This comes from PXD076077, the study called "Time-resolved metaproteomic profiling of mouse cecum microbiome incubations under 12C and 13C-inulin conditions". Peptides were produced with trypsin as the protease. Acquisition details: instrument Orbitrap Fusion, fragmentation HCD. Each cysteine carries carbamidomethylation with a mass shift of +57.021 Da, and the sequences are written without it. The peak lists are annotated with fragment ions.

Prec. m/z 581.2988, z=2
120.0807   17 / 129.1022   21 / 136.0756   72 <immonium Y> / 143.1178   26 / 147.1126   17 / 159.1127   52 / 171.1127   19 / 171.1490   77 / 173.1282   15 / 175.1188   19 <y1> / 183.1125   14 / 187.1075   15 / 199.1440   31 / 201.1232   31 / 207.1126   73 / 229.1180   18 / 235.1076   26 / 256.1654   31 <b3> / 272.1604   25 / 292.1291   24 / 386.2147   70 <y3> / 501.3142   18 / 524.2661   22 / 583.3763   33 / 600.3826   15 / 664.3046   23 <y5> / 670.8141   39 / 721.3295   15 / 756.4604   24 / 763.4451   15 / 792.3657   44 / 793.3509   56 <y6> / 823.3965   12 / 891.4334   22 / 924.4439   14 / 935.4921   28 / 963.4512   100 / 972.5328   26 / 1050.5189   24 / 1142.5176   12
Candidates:
* IAAIEYDPNR (prob. 0.98)
PTMs: none
Chemical formula: C51H80N14O17
Calculated monoisotopic mass: 1160.5826 Da
Bonds covered: 5 of 9
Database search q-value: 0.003
Neutral mass: 1160.583 Da